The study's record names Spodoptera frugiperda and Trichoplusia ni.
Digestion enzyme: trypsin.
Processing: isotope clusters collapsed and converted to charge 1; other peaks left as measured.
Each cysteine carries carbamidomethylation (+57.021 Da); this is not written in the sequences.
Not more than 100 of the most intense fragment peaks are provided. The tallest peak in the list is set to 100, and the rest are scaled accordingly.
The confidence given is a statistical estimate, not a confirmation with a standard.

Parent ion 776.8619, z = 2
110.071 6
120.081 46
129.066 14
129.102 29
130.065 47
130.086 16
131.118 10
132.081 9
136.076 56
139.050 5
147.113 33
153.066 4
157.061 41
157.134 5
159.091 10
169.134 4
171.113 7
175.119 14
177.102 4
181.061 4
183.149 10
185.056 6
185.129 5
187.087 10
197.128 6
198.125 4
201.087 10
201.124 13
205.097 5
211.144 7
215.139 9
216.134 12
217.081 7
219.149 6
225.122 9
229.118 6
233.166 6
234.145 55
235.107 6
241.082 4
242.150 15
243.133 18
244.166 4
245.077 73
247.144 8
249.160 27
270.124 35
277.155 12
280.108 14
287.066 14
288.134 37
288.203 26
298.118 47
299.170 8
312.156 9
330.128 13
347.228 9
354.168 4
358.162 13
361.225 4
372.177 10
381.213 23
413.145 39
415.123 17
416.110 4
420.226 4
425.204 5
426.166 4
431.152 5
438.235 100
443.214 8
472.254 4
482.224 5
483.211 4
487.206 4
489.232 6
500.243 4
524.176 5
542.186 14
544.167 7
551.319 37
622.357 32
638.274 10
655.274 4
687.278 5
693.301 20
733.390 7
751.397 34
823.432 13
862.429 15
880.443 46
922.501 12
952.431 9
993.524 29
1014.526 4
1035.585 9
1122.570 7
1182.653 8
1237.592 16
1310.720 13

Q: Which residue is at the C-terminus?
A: K = lysine.

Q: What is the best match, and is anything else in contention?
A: EWDELEEAIGFSK
Chance of being right: 0.99

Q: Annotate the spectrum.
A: 438.235 y4, 245.077 internal DE, 234.145 y2, 298.118 b2-H2O, 120.081 Imm-F, 880.443 y8, 413.145 b3-H2O, 288.134 a2, 551.319 y5, 751.397 y7, 147.113 y1, 622.357 y6, 993.524 y9, 129.102 y1-H2O, 381.213 y3, 243.133 internal EL, 130.086 y1-NH3, 1237.592 y11, 862.429 y8-H2O, 242.150 internal AIG, 542.186 b4-H2O, 330.128 internal EEA, 358.162 internal DEL, 216.134 y2-H2O, 159.091 Imm-W, 201.087 internal EA, 372.177 internal ELE, 225.122 internal EL-H2O, 215.139 internal EL-CO, 443.214 internal LEEA, 171.113 internal IG, 1122.570 y10, 733.390 y7-H2O, 217.081 internal DE-CO, 235.107 internal FS, 431.152 b3, 185.129 internal AI, 157.134 internal AI-CO, 205.097 internal GF, 420.226 y4-H2O, 655.274 b5-H2O, 487.206 internal DELE, 354.168 internal ELE-H2O, 177.102 internal GF-CO

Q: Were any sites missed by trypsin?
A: No missed sites.